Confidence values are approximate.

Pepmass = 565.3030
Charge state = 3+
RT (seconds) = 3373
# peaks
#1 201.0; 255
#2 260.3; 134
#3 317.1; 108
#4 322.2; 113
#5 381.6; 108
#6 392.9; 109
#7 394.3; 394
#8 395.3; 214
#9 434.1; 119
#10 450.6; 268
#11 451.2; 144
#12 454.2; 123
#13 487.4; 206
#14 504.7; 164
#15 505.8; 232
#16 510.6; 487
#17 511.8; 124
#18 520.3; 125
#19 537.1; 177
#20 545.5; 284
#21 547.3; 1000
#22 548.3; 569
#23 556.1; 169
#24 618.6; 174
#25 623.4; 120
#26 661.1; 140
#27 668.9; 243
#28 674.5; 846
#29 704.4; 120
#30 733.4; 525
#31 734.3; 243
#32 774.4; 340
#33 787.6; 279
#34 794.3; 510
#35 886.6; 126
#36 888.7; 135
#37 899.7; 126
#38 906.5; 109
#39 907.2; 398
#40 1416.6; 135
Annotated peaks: 260.3 = y2 +LK; 317.1 = y3 +G; 545.5 = y5 +DL; 674.5 = y6 +E; 787.6 = y7 +I; 394.3 = y7++; 451.2 = y8++ +L; 537.1 = y10++ +TA; 618.6 = y11++ +Y; 668.9 = y12++ +T; 733.4 = y13++ +E; 794.3 = b7; 454.2 = b8++ +L; 510.6 = b9++ +I; 774.4 = b14++
ID: DLETYTALIEDLGLK - confident
Mods: none
Formula: C76H124N16O27
Calculated mass: 1692.8822 Da
Error: +2.9 ppm
Cleavages seen: 11 of 14
Precursor neutral mass: 1692.887 Da
Stretches of unproven order: D1-L2, T6-A7, D11-L12

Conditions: Species in the dataset: Acetobacterium wieringae and Anaerotignum neopropionicum DSM 3847. Sample conditions: strain: Acetobacterium wieringae strain JM + Anaerotignum neopropionicum DSM 3847; material: cell pellet; treatment: carbon monoxide with 20 mM acetate; medium: basal medium with 1 mM formate, 0.1 g/L yeast extract, 20 mM acetate, CO/N2/CO2 (50:30:20) headspace; time: day 15; extract: SDS lysate, in-gel trypsin digest; fraction: gel slice 2. Cleavage enzyme: trypsin. Instrument = LTQ Orbitrap; fragmentation = CID. Expect fragment mass errors of up to 0.5 m/z.